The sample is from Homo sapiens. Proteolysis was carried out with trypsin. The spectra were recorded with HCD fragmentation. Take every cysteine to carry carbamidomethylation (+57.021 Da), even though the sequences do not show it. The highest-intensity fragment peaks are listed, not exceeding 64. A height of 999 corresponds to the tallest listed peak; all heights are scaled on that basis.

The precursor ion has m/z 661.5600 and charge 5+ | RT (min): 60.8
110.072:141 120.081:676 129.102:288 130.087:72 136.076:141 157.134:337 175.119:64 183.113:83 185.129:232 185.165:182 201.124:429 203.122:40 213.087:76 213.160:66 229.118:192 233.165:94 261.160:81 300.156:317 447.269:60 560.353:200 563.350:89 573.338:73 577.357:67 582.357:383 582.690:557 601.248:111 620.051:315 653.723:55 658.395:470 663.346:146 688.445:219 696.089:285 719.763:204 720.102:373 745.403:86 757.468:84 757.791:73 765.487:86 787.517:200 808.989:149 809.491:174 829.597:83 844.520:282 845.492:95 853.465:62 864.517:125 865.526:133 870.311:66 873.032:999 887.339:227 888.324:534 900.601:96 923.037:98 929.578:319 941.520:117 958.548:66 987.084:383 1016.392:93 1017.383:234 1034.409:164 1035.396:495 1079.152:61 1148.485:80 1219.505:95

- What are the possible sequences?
  TPDGTENGDFLALDLGGTNFRVLLVKIRSGK
Confidence: confident, 99%
Next best: n/a

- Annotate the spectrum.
  873.032  y16²⁺
120.081  imm F
582.690  y16³⁺ M+1
658.395  y18³⁺
201.124  LD-CO internal
582.357  y16³⁺
987.084  y18²⁺
720.102  y20³⁺ M+1
157.134  LA-CO internal
929.578  y17²⁺
300.156  ALD internal
620.051  y17³⁺
129.102  y1-H2O
696.089  y19³⁺
844.520  y15²⁺
1017.383  b10-NH3
185.129  LA internal
887.339  b9
688.445  y6
719.763  y20³⁺
560.353  y5
787.517  y7
229.118  LD internal
185.165  VL-CO internal
1034.409  b10
864.517  y16-NH3²⁺
601.248  b6
900.601  y8
233.165  FL-CO internal
1016.392  b10-H2O
563.350  y15³⁺
765.487  y13²⁺
757.468  y21³⁺
261.160  FL internal
213.087  PD internal
130.087  y1-NH3
870.311  b9-NH3
213.160  VL internal
1079.152  y20²⁺
447.269  y4

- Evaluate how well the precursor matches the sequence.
  The deviation from the calculated m/z of 661.5597 is +0.4 ppm.